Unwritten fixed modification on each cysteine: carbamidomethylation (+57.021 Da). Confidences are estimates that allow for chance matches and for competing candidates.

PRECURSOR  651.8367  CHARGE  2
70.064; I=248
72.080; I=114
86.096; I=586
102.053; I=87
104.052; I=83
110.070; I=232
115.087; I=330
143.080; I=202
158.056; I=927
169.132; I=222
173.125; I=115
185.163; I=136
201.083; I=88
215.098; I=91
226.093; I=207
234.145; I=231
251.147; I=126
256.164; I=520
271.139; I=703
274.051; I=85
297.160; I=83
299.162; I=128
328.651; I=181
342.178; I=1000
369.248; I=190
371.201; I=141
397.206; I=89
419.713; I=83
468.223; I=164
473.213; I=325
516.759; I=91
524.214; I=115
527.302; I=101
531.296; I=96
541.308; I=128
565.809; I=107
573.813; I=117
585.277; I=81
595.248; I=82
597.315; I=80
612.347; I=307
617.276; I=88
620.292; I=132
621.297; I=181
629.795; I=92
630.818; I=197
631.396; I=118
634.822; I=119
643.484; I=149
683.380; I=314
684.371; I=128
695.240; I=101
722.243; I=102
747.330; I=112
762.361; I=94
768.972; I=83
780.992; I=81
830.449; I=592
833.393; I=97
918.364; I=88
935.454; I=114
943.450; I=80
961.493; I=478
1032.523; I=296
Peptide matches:
- [Carbamyl]-NLAMFAAAVHSK (0.90)
Mods: carbamylation on the N-terminus; Formula: C57H91N17O16S; Monoisotopic mass: 1301.6550 Da; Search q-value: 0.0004; Protein's organism: Haloferax mediterranei; Precursor neutral mass: 1301.659 Da
Assigned peaks:
| m/z | ion |
|---|---|
| 72.080 | immonium V |
| 86.096 | immonium L/I |
| 104.052 | immonium M |
| 110.070 | immonium H |
| 115.087 | int AA-CO |
| 143.080 | int AA |
| 158.056 | b1 |
| 234.145 | y2 |
| 271.139 | b2 |
| 342.178 | b3 |
| 371.201 | y3 |
| 473.213 | b4 |
| 516.759 | y10^2 |
| 541.308 | y5 |
| 612.347 | y6 |
| 620.292 | b5 |
| 683.380 | y7 |
| 762.361 | b7 |
| 830.449 | y8 |
| 833.393 | b8 |
| 961.493 | y9 |
| 1032.523 | y10 |

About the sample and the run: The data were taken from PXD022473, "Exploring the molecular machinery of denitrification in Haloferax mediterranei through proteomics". Sample: Haloferax mediterranei ATCC 33500. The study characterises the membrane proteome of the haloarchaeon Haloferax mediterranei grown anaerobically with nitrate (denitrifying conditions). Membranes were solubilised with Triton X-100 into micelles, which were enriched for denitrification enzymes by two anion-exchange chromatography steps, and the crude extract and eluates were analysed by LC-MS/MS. Recorded for this sample: strain: R-4 (ATCC 33500); material: membrane fraction (detergent micelles); genotype: wild type; treatment: anaerobic with 50 mM nitrate (denitrifying); time: 6 days anaerobic incubation; medium: 20% salt water with 0.5% yeast extract; extract: Triton X-100 solubilised membrane proteins; method: reversed-phase peptide LC, positive ESI QTOF, Auto MS/MS. Cleaved with trypsin. Fragmentation: CID.